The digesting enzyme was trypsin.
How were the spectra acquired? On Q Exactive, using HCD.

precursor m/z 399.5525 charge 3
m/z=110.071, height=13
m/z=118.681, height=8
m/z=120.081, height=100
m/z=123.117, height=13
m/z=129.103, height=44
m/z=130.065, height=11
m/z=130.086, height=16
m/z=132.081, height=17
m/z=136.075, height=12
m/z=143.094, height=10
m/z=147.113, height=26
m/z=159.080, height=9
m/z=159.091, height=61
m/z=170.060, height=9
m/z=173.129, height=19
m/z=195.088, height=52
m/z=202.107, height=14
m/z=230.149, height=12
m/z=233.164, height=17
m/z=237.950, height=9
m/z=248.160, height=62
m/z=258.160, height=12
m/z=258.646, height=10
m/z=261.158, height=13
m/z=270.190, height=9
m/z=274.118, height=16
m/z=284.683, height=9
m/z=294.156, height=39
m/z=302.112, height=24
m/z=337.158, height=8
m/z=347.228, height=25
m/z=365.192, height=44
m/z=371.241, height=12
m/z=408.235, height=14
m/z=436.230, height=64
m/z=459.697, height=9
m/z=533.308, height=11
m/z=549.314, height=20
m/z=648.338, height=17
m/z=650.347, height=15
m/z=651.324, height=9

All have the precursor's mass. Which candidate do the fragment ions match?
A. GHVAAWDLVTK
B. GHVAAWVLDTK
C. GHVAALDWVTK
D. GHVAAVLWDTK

Answer: C
b and y ions matched: 7 for A, 6 for B, 10 for C and 6 for D.

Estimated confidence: 0.99
Fragment ions: 147.113 = y(1) | 248.160 = y(2) | 347.228 = y(3) | 533.308 = y(4) | 648.338 = y(5) | 195.088 = b(2) | 294.156 = b(3) | 365.192 = b(4) | 436.230 = b(5) | 549.314 = b(6) | 129.103 = y(1)-18 | 130.086 = y(1)-17 | 230.149 = y(2)-18 | 258.646 = y(4)-17(2+) | 408.235 = a(5) | 274.118 = int(DW-28) | 302.112 = int(DW) | 110.071 = imm(H) | 159.091 = imm(W)